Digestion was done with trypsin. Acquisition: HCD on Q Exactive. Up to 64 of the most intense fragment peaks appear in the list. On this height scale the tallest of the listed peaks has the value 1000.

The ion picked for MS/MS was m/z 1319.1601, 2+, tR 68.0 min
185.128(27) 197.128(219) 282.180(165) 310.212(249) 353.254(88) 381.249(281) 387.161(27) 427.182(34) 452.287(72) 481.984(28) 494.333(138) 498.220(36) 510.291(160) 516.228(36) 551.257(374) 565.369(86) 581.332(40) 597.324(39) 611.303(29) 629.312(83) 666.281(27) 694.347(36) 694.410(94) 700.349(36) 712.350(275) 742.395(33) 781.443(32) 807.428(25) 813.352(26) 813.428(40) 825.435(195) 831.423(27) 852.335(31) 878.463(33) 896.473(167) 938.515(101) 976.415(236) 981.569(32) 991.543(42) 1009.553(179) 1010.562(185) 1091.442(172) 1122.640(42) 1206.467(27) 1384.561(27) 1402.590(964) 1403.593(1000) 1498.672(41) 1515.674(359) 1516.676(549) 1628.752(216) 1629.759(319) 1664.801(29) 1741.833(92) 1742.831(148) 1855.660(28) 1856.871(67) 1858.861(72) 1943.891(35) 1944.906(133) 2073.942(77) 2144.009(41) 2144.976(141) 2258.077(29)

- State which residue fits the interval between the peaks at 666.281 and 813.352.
  Spacing 147.071 -> phenylalanine (F), residue mass 147.068.

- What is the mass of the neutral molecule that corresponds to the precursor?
  Result 2636.306 Da; calc: (m/z − 1.00728) × 2.

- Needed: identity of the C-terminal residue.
  Arginine (R)

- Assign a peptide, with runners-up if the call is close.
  {"ALPVLAESDLIIPVDDYFDFNDR": "99%"}

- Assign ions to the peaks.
  y4 551.257
y5 666.281
y6 813.352
y7 976.415
y8 1091.442
y9 1206.467
y11 1402.590
y12 1515.674
y13 1628.752
y14 1741.833
y15 1856.871
y16 1943.891
b2 185.128
b3 282.180
b4 381.249
b5 494.333
b6 565.369
b7 694.410
b8 781.443
b9 896.473
b10 1009.553
b11 1122.640
y3-NH3 387.161
b9-H2O 878.463
b10-H2O 991.543
a4 353.254
internal PV 197.128
internal LPV 310.212
internal PVDD 427.182
internal PVLAE 510.291
internal PVLAES 597.324
b10 iso1 1010.562
y11 iso1 1403.593
y12 iso1 1516.676
y13 iso1 1629.759
y14 iso1 1742.831

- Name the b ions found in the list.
  b2, b3, b4, b5, b6, b7, b8, b9, b10 and b11.